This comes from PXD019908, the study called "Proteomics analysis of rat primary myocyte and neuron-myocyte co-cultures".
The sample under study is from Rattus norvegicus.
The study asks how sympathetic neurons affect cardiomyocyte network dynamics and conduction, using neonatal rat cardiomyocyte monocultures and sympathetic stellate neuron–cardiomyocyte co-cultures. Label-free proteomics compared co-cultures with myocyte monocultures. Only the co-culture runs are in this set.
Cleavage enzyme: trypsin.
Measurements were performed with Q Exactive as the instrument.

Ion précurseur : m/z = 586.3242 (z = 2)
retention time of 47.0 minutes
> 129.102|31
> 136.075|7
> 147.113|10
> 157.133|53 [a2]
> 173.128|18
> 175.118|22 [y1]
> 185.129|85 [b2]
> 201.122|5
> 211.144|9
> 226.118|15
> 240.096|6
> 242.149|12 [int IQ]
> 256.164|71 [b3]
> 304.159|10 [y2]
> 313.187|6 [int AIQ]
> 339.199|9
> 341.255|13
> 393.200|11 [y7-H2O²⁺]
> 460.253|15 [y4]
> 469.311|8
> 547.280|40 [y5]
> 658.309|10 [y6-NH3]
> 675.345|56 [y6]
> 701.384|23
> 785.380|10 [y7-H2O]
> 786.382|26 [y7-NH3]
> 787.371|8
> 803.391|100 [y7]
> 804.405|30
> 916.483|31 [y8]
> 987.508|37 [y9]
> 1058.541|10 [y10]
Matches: {"LAAIQQSGVER": "99%"}
PTMs: none
Molecular formula: C49H86N16O17
Precursor mass error: -1.6 ppm
Explained intensity: 76%
Cleavages seen: 9 of 10
Residues whose order the peaks leave open: G8-V9